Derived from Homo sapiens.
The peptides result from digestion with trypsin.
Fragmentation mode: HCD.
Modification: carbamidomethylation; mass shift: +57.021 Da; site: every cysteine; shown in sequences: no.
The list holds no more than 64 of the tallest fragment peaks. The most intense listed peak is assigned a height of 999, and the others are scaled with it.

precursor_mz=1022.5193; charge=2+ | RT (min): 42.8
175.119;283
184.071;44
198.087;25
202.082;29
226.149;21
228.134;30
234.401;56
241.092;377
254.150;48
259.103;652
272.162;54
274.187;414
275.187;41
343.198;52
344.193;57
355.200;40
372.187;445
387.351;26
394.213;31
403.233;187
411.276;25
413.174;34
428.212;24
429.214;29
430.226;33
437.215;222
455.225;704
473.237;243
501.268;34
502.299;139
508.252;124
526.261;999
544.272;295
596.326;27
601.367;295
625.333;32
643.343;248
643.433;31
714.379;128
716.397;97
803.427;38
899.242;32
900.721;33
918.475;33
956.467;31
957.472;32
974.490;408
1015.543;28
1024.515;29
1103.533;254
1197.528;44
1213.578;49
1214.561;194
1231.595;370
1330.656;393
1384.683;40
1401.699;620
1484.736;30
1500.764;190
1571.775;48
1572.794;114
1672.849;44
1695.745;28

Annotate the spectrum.
y1 +R = 175.119; y2 +V = 274.187; y3 +E = 403.233; y4 +V = 502.299; y5 +V = 601.367; y6 +D = 716.397; y7 +S = 803.427; y9 +GN = 974.490; y10 +E = 1103.533; y11 +Q = 1231.595; y12 +V = 1330.656; y13 +A = 1401.699; y14 +V = 1500.764; y16 +TA = 1672.849; b2 +[+43.0058]-GT = 202.082; b3 +G = 259.103; b4 +L = 372.187; b5 +T = 473.237; b6 +A = 544.272; b7 +V = 643.343; b8 +A = 714.379; y9-NH3 = 957.472; y11-H2O = 1213.578; y11-NH3 = 1214.561; y13-NH3 = 1384.683; b2-H2O = 184.071; b3-H2O = 241.092; b5-H2O = 455.225; b6-H2O = 526.261; b7-H2O = 625.333; a4 = 344.193; internal VQ = 228.134; internal TGL-H2O = 254.150; internal TGL = 272.162; internal GLTA = 343.198; internal AVQE = 428.212

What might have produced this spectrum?
  [+43.0058]-GTGLTAVAVQEGNSDVVEVR - 99%

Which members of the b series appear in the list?
b2, b3, b4, b5, b6, b7 and b8.

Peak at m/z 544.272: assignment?
m/z 544.272: b6, the first 6 residues (GTGLTA), charge 1+.